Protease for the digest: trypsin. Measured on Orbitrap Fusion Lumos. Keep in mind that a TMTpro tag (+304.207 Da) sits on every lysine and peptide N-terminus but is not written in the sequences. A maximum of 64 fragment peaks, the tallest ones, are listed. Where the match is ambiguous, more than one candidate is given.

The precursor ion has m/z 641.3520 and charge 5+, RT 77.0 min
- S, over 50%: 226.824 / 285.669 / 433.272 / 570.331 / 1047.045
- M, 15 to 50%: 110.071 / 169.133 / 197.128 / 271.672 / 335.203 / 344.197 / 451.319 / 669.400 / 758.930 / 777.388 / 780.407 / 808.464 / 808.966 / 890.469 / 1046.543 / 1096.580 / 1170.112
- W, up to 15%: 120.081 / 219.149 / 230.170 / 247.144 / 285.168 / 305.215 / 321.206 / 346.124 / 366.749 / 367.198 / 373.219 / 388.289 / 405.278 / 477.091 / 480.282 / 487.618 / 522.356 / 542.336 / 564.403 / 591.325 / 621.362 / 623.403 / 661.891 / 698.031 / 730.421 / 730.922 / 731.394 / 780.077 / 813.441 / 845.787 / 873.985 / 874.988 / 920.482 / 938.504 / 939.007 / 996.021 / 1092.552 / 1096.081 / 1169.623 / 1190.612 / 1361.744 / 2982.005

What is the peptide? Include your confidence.
QHVPVFVTDEMVGHKLGEFAPTR
Conf.: very strong, 99%

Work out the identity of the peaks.
- 110.071: immonium H
- 120.081: immonium F
- 169.133: int. VP-CO
- 197.128: int. VP
- 219.149: int. VF-CO
- 247.144: int. VF
- 285.669: b2++
- 305.215: tag ion
- 335.203: b3++
- 344.197: int. PVF
- 346.124: int. TDE
- 373.219: y3
- 405.278: a1
- 433.272: b1
- 542.336: a2
- 570.331: b2
- 591.325: y5
- 661.891: y9++
- 669.400: b3
- 698.031: y16+++
- 730.421: y10++
- 730.922: y10++ 13C
- 758.930: y11++
- 777.388: y7
- 780.077: y18+++
- 780.407: y18+++ 13C
- 808.464: y12++
- 808.966: y12++ 13C
- 873.985: y13++
- 890.469: y8
- 938.504: y14++
- 996.021: y15++
- 1046.543: y16++
- 1047.045: y16++ 13C
- 1096.081: y17++
- 1096.580: y17++ 13C